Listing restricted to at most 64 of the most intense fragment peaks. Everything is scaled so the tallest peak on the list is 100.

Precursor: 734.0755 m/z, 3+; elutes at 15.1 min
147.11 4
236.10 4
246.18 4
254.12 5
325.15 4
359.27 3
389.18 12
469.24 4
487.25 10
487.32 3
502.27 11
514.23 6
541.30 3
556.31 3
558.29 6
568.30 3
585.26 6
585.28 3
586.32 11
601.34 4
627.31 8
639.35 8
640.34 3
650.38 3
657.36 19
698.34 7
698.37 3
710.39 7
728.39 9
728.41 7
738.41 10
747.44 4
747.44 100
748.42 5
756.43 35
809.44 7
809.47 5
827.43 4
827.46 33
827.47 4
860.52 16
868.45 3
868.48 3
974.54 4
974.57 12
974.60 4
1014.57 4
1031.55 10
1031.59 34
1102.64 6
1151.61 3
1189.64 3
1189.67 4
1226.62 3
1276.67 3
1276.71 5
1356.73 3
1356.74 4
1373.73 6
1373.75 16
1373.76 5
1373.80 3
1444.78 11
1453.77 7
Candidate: VTGTQVAVAPSSAGNLPYQLVK
Confidence: almost certain, 99%
Other possibilities: none found
Theoretical neutral mass: 2199.1899 Da | Error: +6.7 ppm | Explained intensity: 59% | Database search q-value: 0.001 | Observed mass: 2199.205 Da
Interpreted peaks: 147.11 (y1), 246.18 (y2), 359.27 (y3), 389.18 (int(PYQ)), 469.24 (b5-H2O), 487.25 (b5), 487.32 (y4), 502.27 (int(LPYQ)), 514.23 (int(PSSAGN)), 568.30 (b6-H2O), 586.32 (b6), 601.34 (int(PYQLV)), 639.35 (b7-H2O), 640.34 (b7-NH3), 650.38 (y5), 657.36 (b7), 728.39 (parent-NH3+++), 738.41 (b8-H2O), 747.44 (y6), 756.43 (b8), 809.44 (b9-H2O), 827.46 (b9), 860.52 (y7), 974.57 (y8), 1014.57 (y9-NH3), 1031.59 (y9), 1102.64 (y10), 1151.61 (b13-H2O), 1189.67 (y11), 1226.62 (b14), 1276.71 (y12), 1356.73 (y13-NH3), 1373.75 (y13), 1444.78 (y14), 1453.77 (b16)

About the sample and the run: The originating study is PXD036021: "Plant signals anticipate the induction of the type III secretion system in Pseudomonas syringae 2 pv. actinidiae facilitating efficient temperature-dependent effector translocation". The sample is from Pseudomonas syringae. The protease here was trypsin. Source instrument: TripleTOF 5600.